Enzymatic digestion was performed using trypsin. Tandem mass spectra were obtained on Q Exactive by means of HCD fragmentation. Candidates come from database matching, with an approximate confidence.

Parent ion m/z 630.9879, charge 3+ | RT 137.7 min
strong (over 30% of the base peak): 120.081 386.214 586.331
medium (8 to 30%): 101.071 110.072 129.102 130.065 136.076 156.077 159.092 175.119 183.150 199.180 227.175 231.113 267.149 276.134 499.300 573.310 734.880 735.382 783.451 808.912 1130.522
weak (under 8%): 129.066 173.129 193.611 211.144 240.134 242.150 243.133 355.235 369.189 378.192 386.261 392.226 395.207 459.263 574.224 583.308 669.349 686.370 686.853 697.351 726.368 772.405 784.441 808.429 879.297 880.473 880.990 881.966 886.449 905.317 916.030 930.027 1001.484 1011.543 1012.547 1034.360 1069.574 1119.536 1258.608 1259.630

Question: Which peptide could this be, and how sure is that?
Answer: GAFFPLKEDNWSLPNR (prob. 99%)

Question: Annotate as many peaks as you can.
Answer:
ion	m/z
a2	101.071
imm. F	120.081
b2	129.066
imm. W	159.092
y1	175.119
internal-PL-CO	183.150
y3(2+)	193.611
internal-PL	211.144
b3	276.134
y3-NH3	369.189
y6-NH3(2+)	378.192
y3	386.214
y4	499.300
internal-PLKED	583.308
y5	586.331
internal-PLKEDN	697.351
y12-NH3(2+)	726.368
y12(2+)	734.880
y12(2+) 13C	735.382
y6	772.405
y7	886.449
y8	1001.484
b10	1119.536
y9	1130.522
y10	1258.608